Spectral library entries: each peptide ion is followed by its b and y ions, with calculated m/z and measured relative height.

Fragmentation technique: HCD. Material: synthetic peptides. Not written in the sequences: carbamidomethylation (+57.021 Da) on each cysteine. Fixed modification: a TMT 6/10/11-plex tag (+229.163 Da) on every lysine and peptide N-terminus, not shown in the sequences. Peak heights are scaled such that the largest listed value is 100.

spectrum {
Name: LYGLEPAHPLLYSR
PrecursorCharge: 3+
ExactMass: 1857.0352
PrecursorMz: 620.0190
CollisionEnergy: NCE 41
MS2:
175.119:38% <y1>
262.151:4% <y2>
343.254:30% <b1>
374.721:2% <y6^2+>
506.318:19% <b2>
538.298:20% <y4>
555.811:2% <b8^2+>
563.339:48% <b3>
604.337:2% <b9^2+>
651.382:17% <y5>
676.423:41% <b4>
748.435:100% <y6>
805.466:65% <b5>
842.469:1% <b13^2+>
885.494:7% <y7>
902.518:19% <b6>
956.531:5% <y8>
973.556:18% <b7>
1053.584:10% <y9>
1182.627:2% <y10>
}

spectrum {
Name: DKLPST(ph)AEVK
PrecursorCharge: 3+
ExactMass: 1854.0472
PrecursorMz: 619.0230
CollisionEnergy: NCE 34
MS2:
345.197:23% <b1>
351.731:23% <b2^2+>
376.276:53% <y1>
408.273:100% <b3^2+>
456.800:25% <b4^2+>
475.344:35% <y2>
500.316:44% <b5^2+>
520.765:4% <y7^2+>
590.823:5% <b6^2+>
604.387:25% <y3>
675.424:60% <y4>
690.862:7% <b8^2+>
702.455:8% <b2>
755.936:21% <y9^2+>
815.539:13% <b3>
1040.523:4% <y7>
}

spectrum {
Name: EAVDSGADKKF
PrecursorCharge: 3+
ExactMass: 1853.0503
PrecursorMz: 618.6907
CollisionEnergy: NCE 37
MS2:
359.213:33% <b1>
430.250:24% <b2>
440.805:83% <y3^2+>
498.318:9% <y4^2+>
523.344:13% <y2>
529.318:20% <b3>
533.837:3% <y5^2+>
562.347:6% <y6^2+>
605.863:100% <y7^2+>
644.345:79% <b4>
663.377:15% <y8^2+>
666.364:6% <b9^2+>
712.911:15% <y9^2+>
731.377:8% <b5>
748.430:42% <y10^2+>
788.399:10% <b6>
859.436:6% <b7>
880.602:9% <y3>
974.463:57% <b8>
995.629:4% <y4>
1123.688:3% <y6>
1210.720:5% <y7>
1325.747:7% <y8>
}

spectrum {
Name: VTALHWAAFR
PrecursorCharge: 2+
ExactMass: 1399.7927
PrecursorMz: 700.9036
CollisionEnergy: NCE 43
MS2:
175.119:100% <y1>
322.187:13% <y2>
329.239:21% <b1>
376.237:35% <b5^2+>
393.224:4% <y3>
430.286:22% <b2>
464.262:10% <y4>
469.276:15% <b6^2+>
501.323:45% <b3>
504.795:19% <b7^2+>
540.314:8% <b8^2+>
614.407:70% <b4>
650.341:11% <y5>
751.466:22% <b5>
787.400:12% <y6>
900.484:47% <y7>
971.521:8% <y8>
1072.569:18% <y9>
}

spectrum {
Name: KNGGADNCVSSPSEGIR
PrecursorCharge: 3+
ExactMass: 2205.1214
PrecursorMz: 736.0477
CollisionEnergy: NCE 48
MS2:
175.119:65% <y1>
288.203:5% <y2>
294.218:7% <b1^2+>
329.680:3% <y6^2+>
345.224:63% <y3>
351.239:9% <b2^2+>
379.750:10% <b3^2+>
408.261:23% <b4^2+>
443.779:15% <b5^2+>
474.267:9% <y4>
501.293:100% <b6^2+>
558.314:42% <b7^2+>
561.299:10% <y5>
587.428:8% <b1>
638.329:16% <b8^2+>
658.352:35% <y6>
687.864:2% <b9^2+>
701.471:8% <b2>
745.384:16% <y7>
758.492:3% <b3>
815.514:4% <b4>
832.416:37% <y8>
886.551:2% <b5>
931.484:11% <y9>
1001.578:9% <b6>
1091.515:7% <y10>
1115.621:5% <b7>
1205.558:10% <y11>
}

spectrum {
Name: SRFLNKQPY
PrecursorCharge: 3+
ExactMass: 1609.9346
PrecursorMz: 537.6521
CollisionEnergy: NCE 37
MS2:
182.081:16% <y1>
237.155:13% <b2^2+>
279.134:100% <y2>
317.202:7% <b1>
424.253:4% <b5^2+>
473.303:18% <b2>
602.882:11% <b6^2+>
647.877:11% <y8^2+>
666.911:7% <b7^2+>
733.456:9% <b4>
764.450:11% <y4>
847.499:29% <b5>
878.493:4% <y5>
}

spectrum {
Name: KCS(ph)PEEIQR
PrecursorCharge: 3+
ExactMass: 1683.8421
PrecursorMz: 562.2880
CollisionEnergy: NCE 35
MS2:
175.119:38% <y1>
294.218:17% <b1^2+>
303.178:4% <y2>
374.233:17% <b2^2+>
386.203:2% <y6^2+>
416.262:18% <y3>
457.732:18% <b3^2+>
545.304:16% <y4>
570.780:12% <b5^2+>
587.428:2% <b1>
635.301:25% <b6^2+>
674.347:1% <y5>
691.843:8% <b7^2+>
755.872:8% <b8^2+>
771.400:100% <y6>
}

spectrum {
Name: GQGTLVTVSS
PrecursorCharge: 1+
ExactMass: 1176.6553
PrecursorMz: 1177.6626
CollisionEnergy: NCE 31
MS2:
287.192:5% <b1>
415.250:13% <b2>
472.272:9% <b3>
573.319:44% <b4>
686.403:85% <b5>
785.472:100% <b6>
886.520:80% <b7>
985.588:46% <b8>
1072.620:25% <b9>
}

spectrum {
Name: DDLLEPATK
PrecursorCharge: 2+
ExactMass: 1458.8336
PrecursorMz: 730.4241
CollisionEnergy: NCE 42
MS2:
323.210:2% <y4^2+>
345.197:21% <b1>
376.276:21% <y1>
460.224:100% <b2>
477.323:17% <y2>
548.361:5% <y3>
573.308:36% <b3>
645.413:40% <y4>
686.392:21% <b4>
774.456:4% <y5>
815.435:17% <b5>
887.540:2% <y6>
912.488:2% <b6>
1000.624:1% <y7>
}

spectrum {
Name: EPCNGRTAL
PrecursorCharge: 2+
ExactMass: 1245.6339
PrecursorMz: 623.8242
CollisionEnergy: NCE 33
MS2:
132.102:2% <y1>
203.139:5% <y2>
304.187:3% <y3>
359.213:100% <b1>
444.721:9% <y8^2+>
456.266:2% <b2>
472.234:27% <b6^2+>
517.309:3% <y5>
522.758:8% <b7^2+>
558.277:11% <b8^2+>
616.296:13% <b3>
631.352:4% <y6>
730.339:4% <b4>
787.361:3% <b5>
791.383:3% <y7>
888.436:79% <y8>
}

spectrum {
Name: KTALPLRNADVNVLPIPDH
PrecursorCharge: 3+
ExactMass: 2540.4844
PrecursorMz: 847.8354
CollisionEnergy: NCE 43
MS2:
156.077:100% <y1>
271.104:28% <y2>
368.156:31% <y3>
380.260:4% <b3^2+>
436.802:5% <b4^2+>
481.241:1% <y4>
485.328:1% <b5^2+>
541.871:2% <b6^2+>
587.428:11% <b1>
619.921:3% <b7^2+>
676.943:2% <b8^2+>
688.476:3% <b2>
712.461:2% <b9^2+>
730.386:12% <y13^2+>
759.513:5% <b3>
769.975:40% <b10^2+>
819.509:6% <b11^2+>
872.597:9% <b4>
876.530:48% <b12^2+>
926.064:10% <b13^2+>
982.607:2% <b14^2+>
1082.734:1% <b6>
1538.942:2% <b10>
}

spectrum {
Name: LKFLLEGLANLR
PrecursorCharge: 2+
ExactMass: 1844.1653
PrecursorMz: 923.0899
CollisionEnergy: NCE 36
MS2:
175.119:64% <y1>
288.203:17% <y2>
343.254:35% <b1>
402.246:8% <y3>
473.283:6% <y4>
601.899:27% <b6^2+>
630.410:68% <b7^2+>
643.389:100% <y6>
686.952:51% <b8^2+>
700.512:54% <b2>
722.471:54% <b9^2+>
751.966:30% <y11^2+>
772.431:16% <y7>
779.492:61% <b10^2+>
836.034:25% <b11^2+>
847.581:27% <b3>
885.515:26% <y8>
960.665:31% <b4>
998.599:27% <y9>
1073.749:21% <b5>
1145.668:52% <y10>
1202.791:50% <b6>
1259.813:21% <b7>
1372.897:12% <b8>
1443.934:9% <b9>
1502.926:24% <y11>
1557.977:18% <b10>
1671.061:19% <b11>
}

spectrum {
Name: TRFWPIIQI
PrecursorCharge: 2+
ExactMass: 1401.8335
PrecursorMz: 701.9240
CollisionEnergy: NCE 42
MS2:
132.102:5% <y1>
260.160:6% <y2>
331.218:2% <b1>
373.245:2% <y3>
410.737:18% <b4^2+>
459.263:100% <b5^2+>
487.319:9% <b2>
515.805:48% <b6^2+>
572.347:11% <b7^2+>
583.381:2% <y5>
634.387:5% <b3>
636.377:4% <b8^2+>
820.467:7% <b4>
916.529:2% <y7>
917.519:7% <b5>
1030.604:17% <b6>
1143.688:2% <b7>
}